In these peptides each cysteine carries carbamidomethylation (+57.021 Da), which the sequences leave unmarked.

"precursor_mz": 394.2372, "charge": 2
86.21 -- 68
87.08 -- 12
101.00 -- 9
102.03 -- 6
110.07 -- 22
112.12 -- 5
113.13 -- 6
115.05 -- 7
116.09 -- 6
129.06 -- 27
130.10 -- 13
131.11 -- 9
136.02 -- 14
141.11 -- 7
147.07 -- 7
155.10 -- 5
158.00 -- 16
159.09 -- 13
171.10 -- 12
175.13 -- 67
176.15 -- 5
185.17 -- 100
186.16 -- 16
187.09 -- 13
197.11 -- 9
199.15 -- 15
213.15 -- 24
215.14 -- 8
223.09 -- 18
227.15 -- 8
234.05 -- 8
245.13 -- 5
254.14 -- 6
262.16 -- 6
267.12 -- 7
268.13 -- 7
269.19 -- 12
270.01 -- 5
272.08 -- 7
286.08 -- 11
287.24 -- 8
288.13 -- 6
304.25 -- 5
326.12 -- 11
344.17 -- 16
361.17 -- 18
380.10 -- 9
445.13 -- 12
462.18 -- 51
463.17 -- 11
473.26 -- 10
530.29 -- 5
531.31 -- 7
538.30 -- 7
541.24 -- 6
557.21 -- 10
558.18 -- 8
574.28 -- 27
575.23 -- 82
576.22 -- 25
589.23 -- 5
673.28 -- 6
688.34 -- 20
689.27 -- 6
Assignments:
185.17 a2
575.23 y5
86.21 imm L/I
175.13 y1
462.18 y4
576.22 y5 13C
213.15 b2
688.34 y6
361.17 y3
344.17 y3-NH3
445.13 y4-NH3
326.12 b3
463.17 y4 13C
286.08 y2-H2O
689.27 y6 13C
304.25 y2
Candidates, best first:
1) VLLTGER [firm, 99%]
Mods: none
Calculated mass: 786.4600 Da
Error: -0.1 ppm
Explained intensity: 53%
Species: Escherichia coli
Neutral mass: 786.460 Da
Stretches of unproven order: none

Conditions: The biological source of the sample is Escherichia coli. The sample: material: cells. Proteolytic enzyme: trypsin. The peptides were measured on Orbitrap Fusion Lumos. Low-resolution MS/MS; allow 0.5 m/z on fragment masses.